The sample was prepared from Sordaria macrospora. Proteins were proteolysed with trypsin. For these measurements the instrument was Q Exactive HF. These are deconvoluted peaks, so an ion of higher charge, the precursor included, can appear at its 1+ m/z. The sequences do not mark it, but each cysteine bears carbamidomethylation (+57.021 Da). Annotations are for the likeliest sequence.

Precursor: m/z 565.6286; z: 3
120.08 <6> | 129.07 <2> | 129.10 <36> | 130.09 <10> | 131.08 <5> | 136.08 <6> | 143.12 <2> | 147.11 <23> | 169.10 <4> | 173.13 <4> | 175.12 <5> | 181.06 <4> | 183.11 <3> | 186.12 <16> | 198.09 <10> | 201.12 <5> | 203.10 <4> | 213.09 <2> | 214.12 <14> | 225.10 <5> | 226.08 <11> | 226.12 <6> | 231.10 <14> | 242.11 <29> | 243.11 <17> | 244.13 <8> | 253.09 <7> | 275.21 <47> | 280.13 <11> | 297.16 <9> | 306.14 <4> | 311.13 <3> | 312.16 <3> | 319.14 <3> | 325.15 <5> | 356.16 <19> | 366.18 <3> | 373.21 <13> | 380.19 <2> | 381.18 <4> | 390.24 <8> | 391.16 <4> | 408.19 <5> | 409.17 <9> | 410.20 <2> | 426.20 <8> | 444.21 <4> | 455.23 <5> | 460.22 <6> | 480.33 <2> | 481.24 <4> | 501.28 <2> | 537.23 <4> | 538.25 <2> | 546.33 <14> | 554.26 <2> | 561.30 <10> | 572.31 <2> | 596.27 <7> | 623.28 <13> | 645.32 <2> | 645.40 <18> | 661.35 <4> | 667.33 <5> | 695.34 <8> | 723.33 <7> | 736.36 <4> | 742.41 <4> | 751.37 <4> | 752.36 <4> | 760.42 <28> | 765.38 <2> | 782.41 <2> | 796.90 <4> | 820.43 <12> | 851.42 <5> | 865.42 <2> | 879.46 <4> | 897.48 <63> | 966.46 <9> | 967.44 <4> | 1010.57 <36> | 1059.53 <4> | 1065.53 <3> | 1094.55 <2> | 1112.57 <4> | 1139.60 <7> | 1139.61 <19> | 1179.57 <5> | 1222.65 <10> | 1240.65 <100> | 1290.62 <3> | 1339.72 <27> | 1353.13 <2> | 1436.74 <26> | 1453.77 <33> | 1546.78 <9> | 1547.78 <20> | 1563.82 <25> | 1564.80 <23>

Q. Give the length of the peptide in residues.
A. The peptide is 15 residues long.

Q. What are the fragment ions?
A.
ion	m/z
y1 +K	147.11
y2 +K	275.21
y3 +D	390.24
y5 +GV	546.33
y7 +DV	760.42
y8 +H	897.48
y9 +I	1010.57
y10 +E	1139.60
y11 +T	1240.65
y12 +V	1339.72
y13 +N	1453.77
b2 +[Acetyl]-AQ	242.11
b3 +N	356.16
b4 +V	455.23
y1-H2O	129.10
y1-NH3	130.09
y3-NH3	373.21
y7-H2O	742.41
y8-H2O	879.46
y10-H2O^2+	561.30
y11-H2O	1222.65
y12-H2O^2+	661.35
y13-NH3	1436.74
y14-H2O	1563.82
y14-NH3	1564.80
y14-H2O^2+	782.41
a2	214.12
VT-CO internal	173.13
VT-H2O internal	183.11
VT internal	201.12
TE-CO internal	203.10
TE-H2O internal	213.09
HD-CO internal	225.10
TE internal	231.10
QN internal	243.11
DK internal	244.13
HD internal	253.09
IHD internal	366.18
EIH internal	380.19
NVTE internal	444.21
TEIH internal	481.24

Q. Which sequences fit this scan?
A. [Acetyl]-AQNVTEIHDVGVDKK (high, 99%)

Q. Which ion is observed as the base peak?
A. At m/z 1240.65 the ion is y11, which denotes the last 11 residues (TEIHDVGVDKK), charge 1+.

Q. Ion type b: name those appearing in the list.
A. b2, b3 and b4.